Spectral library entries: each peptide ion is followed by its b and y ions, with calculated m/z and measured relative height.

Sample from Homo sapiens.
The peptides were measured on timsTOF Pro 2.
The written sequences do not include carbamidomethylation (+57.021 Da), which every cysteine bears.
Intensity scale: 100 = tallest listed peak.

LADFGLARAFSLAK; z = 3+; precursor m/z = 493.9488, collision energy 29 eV
300.155 29 b3
432.259 51 y8++
504.245 42 b5
517.311 57 y10++
590.846 51 y11++
648.359 81 y12++
683.878 100 y13++
792.473 20 y7
863.510 27 y8
976.594 8 y9
1033.615 15 y10
1149.605 20 b11

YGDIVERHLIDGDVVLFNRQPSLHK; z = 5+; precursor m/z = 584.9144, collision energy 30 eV
284.172 33 y2
336.119 46 b3
355.203 46 y6++
484.288 29 y4
490.275 29 y8++
542.283 28 b9++
563.809 29 y9++
581.341 11 y5
598.825 24 b10++
620.352 100 y10++
656.338 48 b11++
669.886 37 y11++
684.849 35 b12++
742.362 86 b13++
776.933 26 y13++
791.897 32 b14++
805.444 19 y14++
833.415 3 b7
841.431 34 b15++
970.474 20 b8
979.543 13 y8
1083.558 27 b9
1126.612 21 y9
1196.642 15 b10

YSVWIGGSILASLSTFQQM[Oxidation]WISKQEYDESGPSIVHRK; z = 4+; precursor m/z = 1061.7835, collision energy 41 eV
251.103 40 b2
350.171 100 b3
536.250 60 b4
539.341 63 y4
649.334 63 b5
706.356 48 b6
850.409 63 b8
963.493 37 b9
987.008 55 y17++
1076.578 32 b10
1153.565 56 y19++
1300.665 63 b23++

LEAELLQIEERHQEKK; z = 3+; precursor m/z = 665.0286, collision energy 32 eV
243.134 44 b2
275.208 4 y2
314.171 40 b3
404.250 18 y3
443.214 16 b4
477.759 22 y7++
532.309 24 y4
542.281 19 y8++
556.298 13 b5
598.823 37 y9++
662.852 54 y10++
662.859 54 b11++
669.368 8 y5
669.382 8 b6
719.394 25 y11++
775.936 21 y12++
795.418 8 b13++
825.469 8 y6
840.457 22 y13++
859.939 23 b14++
875.976 100 y14++
910.524 7 b8
923.987 19 b15++
940.497 20 y15++
954.512 9 y7
1083.554 9 y8
1324.697 9 y10
1461.770 2 b12

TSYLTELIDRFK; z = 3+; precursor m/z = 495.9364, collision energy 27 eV
225.645 72 y3++
450.282 45 y3
511.287 52 y8++
565.309 49 y4
567.830 63 y9++
649.361 72 y10++
678.393 60 y5
692.877 95 y11++
791.477 100 y6
920.520 29 y7
921.493 23 b8
1021.568 56 y8
1134.652 30 y9

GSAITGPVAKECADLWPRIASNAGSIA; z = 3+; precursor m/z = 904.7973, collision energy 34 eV
216.098 48 b3
290.171 52 y3
329.182 65 b4
347.193 43 y4
418.230 39 y5
487.251 52 b6
619.305 56 y7
678.375 39 y13++
679.324 48 b14++
683.372 21 b8
735.867 43 b15++
828.906 41 b16++
877.433 38 b17++
1012.025 41 b19++
1047.544 35 b20++
1056.580 23 y11
1113.570 48 y21++
1142.081 51 y22++
1148.081 52 b22++
1183.600 82 b23++
1192.605 29 y23++
1212.110 39 b24++
1242.659 18 y12
1255.626 100 b25++
1357.642 43 b14
1470.726 41 b15
1656.805 12 b16

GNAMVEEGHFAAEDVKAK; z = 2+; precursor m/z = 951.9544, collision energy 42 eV
473.218 100 b5
925.383 49 b9
1072.452 42 b10
1115.584 74 y10
1172.606 79 y11
1430.691 41 y13

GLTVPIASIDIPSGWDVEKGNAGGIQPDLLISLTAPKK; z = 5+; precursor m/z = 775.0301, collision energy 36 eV
272.160 100 b3
371.229 45 b4
544.345 47 y5
648.400 99 y12++
657.429 98 y6
712.430 80 y13++
739.435 56 b8
744.461 45 y7
857.545 40 y8
861.512 24 y17++
967.546 24 b10
970.630 77 y9
1080.630 79 b11
1083.714 50 y10
1264.715 63 b13
1295.793 86 y12
1396.253 22 y27++
1423.852 7 y13

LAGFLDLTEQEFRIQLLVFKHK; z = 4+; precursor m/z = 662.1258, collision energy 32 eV
242.150 33 b3
284.172 26 y2
389.218 21 b4
559.335 12 y4
617.329 29 b6
641.411 27 y10++
658.404 30 y5
714.946 29 y11++
730.413 18 b7
760.891 41 b13++
771.488 35 y6
779.467 60 y12++
843.496 31 y13++
881.462 37 b15++
884.572 23 y7
908.017 24 y14++
938.004 32 b16++
958.541 100 y15++
1012.630 7 y8
1015.083 45 y16++
1072.597 52 y17++
1125.714 6 y9